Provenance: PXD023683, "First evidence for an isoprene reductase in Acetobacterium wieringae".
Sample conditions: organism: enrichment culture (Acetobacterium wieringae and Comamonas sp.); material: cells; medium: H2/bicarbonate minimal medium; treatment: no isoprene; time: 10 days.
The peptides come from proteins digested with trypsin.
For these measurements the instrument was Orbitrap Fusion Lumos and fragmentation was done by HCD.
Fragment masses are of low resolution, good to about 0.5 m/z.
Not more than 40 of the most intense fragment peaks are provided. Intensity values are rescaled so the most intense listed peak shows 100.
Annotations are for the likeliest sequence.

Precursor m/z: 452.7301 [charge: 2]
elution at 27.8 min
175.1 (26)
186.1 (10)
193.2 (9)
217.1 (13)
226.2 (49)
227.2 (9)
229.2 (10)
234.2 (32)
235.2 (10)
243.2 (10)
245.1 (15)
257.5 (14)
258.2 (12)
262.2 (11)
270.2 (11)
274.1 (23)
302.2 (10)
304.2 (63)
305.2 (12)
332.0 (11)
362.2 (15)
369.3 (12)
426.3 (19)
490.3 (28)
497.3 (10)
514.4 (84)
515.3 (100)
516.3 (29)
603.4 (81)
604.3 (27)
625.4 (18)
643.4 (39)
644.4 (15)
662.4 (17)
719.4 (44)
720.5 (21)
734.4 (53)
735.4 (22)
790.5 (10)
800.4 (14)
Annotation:
| m/z | ion |
|---|---|
| 175.1 | y1 |
| 234.2 | a2 |
| 245.1 | b2-NH3 |
| 262.2 | b2 |
| 304.2 | y2 |
| 497.3 | y4-NH3 |
| 514.4 | y4 |
| 625.4 | y5-H2O |
| 643.4 | y5 |
| 644.4 | y5+i |
| 790.5 | y6 |
Suggested sequence: NFEPIER, probability 90%; WDIVESR, probability 5%
Another sequence also explains some of the peaks.
Modifications: none | Chemical formula: C40H61N11O13 | Precursor mass error: +0.7 ppm | Share of listed intensity explained: 32% | Bonds covered: 5 of 6 | Observed mass: 903.446 Da